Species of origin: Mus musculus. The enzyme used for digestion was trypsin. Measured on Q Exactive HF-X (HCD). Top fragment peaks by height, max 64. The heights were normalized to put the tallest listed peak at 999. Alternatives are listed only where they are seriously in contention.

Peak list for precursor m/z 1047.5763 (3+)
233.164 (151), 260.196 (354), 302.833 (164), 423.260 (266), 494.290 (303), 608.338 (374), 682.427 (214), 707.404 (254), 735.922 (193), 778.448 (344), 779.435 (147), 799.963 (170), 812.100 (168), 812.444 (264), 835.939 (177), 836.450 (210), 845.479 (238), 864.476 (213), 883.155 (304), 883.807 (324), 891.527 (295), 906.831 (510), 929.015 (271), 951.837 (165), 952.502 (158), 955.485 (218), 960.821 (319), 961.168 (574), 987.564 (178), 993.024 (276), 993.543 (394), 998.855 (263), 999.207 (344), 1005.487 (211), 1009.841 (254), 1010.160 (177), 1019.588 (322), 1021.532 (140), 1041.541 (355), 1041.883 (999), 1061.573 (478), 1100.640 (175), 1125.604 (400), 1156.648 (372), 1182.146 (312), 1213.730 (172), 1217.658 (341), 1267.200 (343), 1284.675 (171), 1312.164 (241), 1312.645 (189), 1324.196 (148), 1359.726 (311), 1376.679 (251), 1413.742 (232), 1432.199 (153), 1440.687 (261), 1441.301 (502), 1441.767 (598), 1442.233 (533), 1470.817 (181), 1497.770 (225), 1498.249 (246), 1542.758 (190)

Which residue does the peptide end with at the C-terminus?
Residue: lysine (K).

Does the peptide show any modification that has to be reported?
None to report.

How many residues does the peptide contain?
Residues: 27.

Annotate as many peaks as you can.
y2 260.196
y3 423.260
y4 494.290
y5 608.338
y6 707.404
y7 778.448
y8 891.527
y9 1019.588
y10 1156.648
y12 1413.742
y14++ 835.939
b6 682.427
b9 987.564
b10 1100.640
b11 1213.730
b13 1470.817
b13++ 735.922
b14++ 799.963
b16++ 929.015
b18++ 1061.573
b19++ 1125.604
b20++ 1182.146
b21++ 1217.658
b22++ 1267.200
b23++ 1324.196
b24++ 1359.726
y16-H2O++ 955.485
p-NH3+++ 1041.883

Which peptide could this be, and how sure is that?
{"ALEVIRPAHILQEKEEQHQLAVNAYLK": "99%"}

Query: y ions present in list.
y2, y3, y4, y5, y6, y7, y8, y9, y10, y12 and y14.

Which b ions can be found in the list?
b6, b9, b10, b11, b13, b14, b16, b18, b19, b20, b21, b22, b23 and b24.

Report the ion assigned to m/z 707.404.
The peak at m/z 707.404 belongs to y6, i.e. the last 6 residues (VNAYLK), charge 1+.

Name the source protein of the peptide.
Eukaryotic translation initiation factor 3 subunit A (Eif3a, P23116), residues 533 to 559.